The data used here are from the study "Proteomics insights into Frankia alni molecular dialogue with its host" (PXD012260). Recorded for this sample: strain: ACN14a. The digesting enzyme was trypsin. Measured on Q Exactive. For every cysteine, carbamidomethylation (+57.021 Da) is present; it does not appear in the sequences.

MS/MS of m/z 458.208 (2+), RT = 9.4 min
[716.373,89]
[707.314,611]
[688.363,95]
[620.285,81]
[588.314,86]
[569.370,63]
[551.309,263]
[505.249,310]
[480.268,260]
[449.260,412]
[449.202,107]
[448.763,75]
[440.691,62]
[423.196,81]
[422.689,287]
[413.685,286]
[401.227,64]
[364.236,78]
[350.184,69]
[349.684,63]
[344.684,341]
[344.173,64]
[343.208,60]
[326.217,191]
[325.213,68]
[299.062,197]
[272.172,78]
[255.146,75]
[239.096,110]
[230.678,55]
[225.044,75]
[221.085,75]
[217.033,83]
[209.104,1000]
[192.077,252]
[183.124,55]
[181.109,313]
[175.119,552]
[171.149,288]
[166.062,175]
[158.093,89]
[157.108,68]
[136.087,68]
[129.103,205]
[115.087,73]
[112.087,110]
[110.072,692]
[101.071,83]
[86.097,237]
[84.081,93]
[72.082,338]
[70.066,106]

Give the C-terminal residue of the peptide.
R (arginine).

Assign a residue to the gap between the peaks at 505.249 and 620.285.
The peaks are 115.036 apart, matching aspartate (D) with residue mass 115.027.

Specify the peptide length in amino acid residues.
Residues: 8.

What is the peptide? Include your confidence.
AHSDGSWR, probability 99%

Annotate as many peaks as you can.
175.119 y1; 505.249 y4; 620.285 y5; 707.314 y6; 422.689 y7²⁺; 209.104 b2; 157.108 y1-H2O; 158.093 y1-NH3; 344.173 y2-NH3; 413.685 y7-H2O²⁺; 181.109 a2; 449.202 precursor-H2O²⁺; 110.072 immonium H; 112.087 immonium R-NH3

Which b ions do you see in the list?
b2.

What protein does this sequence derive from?
Uncharacterized protein (FRAAL2378, Q0RN65), residues 22 to 29.